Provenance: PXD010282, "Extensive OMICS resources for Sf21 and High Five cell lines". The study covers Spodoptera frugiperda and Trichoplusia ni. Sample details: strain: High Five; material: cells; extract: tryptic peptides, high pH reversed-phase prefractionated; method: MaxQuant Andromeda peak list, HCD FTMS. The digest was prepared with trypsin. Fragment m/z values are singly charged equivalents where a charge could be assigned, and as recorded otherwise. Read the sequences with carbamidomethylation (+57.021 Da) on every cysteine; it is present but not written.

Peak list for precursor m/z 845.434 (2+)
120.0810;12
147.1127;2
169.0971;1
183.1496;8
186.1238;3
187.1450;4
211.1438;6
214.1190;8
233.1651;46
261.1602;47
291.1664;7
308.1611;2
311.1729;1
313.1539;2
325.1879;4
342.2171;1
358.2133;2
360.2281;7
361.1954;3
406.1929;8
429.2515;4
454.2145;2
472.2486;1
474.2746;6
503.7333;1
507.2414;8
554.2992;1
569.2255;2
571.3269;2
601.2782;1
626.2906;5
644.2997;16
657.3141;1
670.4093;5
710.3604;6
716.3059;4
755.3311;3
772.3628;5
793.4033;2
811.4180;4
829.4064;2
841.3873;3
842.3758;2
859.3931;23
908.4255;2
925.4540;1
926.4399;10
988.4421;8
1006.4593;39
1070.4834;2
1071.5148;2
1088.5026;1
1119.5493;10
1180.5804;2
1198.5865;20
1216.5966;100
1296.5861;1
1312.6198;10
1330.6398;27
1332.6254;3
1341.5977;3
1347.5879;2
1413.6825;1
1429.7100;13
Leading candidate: FIVNPIFSQHTN(deam)GSK
Estimated confidence: 99%
Theoretical neutral mass: 1688.8522 Da
Explained intensity: 87%
Cleavages seen: 12 of 14
Protein match: Pre-rRNA-processing protein TSR1 homolog (LOC113502382, A0A7E5WGA3)
Position in protein: 614-628
Taxon: Trichoplusia ni
Observed mass: 1688.853 Da
Residues whose order the peaks leave open: F1-I2, G13-S14
Interpreted peaks:
120.0810;12 <imm(F)>
147.1127;2 <y1>
169.0971;1 <n/a>
183.1496;8 <internal PI-28>
186.1238;3 <internal VN-28>
187.1450;4 <n/a>
211.1438;6 <internal PI>
214.1190;8 <internal VN>
233.1651;46 <a2>
261.1602;47 <b2>
291.1664;7 <y3>
308.1611;2 <n/a>
311.1729;1 <internal VNP>
313.1539;2 <n/a>
325.1879;4 <internal NPI>
342.2171;1 <b3-18>
358.2133;2 <internal PIF>
360.2281;7 <b3>
361.1954;3 <n/a>
406.1929;8 <y4>
429.2515;4 <n/a>
454.2145;2 <n/a>
472.2486;1 <n/a>
474.2746;6 <b4>
503.7333;1 <y9^2>
507.2414;8 <y5>
554.2992;1 <b5-17>
569.2255;2 <n/a>
571.3269;2 <b5>
601.2782;1 <n/a>
626.2906;5 <y6-18>
644.2997;16 <y6>
657.3141;1 <y12-17^2>
670.4093;5 <n/a>
710.3604;6 <internal PIFSQH>
716.3059;4 <n/a>
755.3311;3 <y7-17>
772.3628;5 <y7>
793.4033;2 <n/a>
811.4180;4 <n/a>
829.4064;2 <n/a>
841.3873;3 <y8-18>
842.3758;2 <n/a>
859.3931;23 <y8>
908.4255;2 <n/a>
925.4540;1 <n/a>
926.4399;10 <n/a>
988.4421;8 <y9-18>
1006.4593;39 <y9>
1070.4834;2 <n/a>
1071.5148;2 <n/a>
1088.5026;1 <n/a>
1119.5493;10 <y10>
1180.5804;2 <n/a>
1198.5865;20 <y11-18>
1216.5966;100 <y11>
1296.5861;1 <n/a>
1312.6198;10 <y12-18>
1330.6398;27 <y12>
1332.6254;3 <n/a>
1341.5977;3 <n/a>
1347.5879;2 <n/a>
1413.6825;1 <n/a>
1429.7100;13 <y13>